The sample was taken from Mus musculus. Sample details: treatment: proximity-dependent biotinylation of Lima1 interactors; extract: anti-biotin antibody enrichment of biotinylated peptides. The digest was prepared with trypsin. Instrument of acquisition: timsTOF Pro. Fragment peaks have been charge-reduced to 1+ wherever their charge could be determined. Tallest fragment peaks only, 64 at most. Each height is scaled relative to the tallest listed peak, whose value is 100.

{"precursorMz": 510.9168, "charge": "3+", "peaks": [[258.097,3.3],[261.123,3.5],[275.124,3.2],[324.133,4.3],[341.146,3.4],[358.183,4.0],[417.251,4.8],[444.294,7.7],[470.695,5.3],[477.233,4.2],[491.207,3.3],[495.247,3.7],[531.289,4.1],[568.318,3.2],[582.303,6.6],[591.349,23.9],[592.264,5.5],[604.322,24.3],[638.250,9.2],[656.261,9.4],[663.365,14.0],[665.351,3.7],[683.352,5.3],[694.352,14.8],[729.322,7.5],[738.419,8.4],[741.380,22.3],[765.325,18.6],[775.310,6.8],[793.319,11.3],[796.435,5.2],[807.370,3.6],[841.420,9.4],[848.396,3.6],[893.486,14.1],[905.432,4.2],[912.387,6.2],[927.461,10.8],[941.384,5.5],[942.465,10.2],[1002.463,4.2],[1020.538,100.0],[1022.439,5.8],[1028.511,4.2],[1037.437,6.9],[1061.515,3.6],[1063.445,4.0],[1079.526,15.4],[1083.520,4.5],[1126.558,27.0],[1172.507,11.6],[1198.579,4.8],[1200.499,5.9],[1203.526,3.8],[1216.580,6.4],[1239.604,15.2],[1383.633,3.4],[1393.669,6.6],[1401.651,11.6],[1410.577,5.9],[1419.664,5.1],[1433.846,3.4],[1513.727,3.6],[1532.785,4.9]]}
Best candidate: HHFM(ox)SHFPYALK, secure, 99%
Theoretical neutral mass: 1529.7238 Da
Mass error: +3.1 ppm
Matched intensity: 24%
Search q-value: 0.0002
Organism: Mus musculus
Order not fixed by the main ion series: F3-S5, A10-K12
Fragment ions: 591.349 y5, 738.419 y6 +F, 1393.669 y11, 275.124 b2 +HH, 656.261 b5 +FM(ox)S, 793.319 b6 +H, 470.695 b7^2 +F, 1037.437 b8 +P, 1200.499 b9 +Y, 592.264 b5-64, 638.250 b5-18, 729.322 b6-64, 775.310 b6-18, 765.325 a6, 1172.507 a9